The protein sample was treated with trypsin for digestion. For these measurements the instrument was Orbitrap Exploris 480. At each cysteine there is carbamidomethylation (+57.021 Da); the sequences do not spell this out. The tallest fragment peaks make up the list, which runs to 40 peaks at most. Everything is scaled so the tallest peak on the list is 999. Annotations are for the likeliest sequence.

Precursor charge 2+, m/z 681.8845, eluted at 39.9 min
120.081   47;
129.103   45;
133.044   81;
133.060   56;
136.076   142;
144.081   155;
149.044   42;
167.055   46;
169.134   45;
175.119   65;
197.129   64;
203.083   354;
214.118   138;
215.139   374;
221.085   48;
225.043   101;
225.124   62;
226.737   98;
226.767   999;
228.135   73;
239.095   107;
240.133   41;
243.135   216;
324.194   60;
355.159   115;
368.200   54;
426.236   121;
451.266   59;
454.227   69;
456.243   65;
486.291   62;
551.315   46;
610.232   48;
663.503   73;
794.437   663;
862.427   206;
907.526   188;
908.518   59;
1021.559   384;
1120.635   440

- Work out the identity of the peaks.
  794.437	y6
1120.635	y9
1021.559	y8
215.139	a2
243.135	b2
907.526	y7
136.076	immonium Y
214.118	int VN
228.135	int NI
175.119	y1
456.243	b4
225.124	b2-18
324.194	b3-18
451.266	y3
551.315	b5-18

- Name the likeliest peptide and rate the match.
  EIVNILTEIYR
Confidence in the match: 99%
Close rivals: none close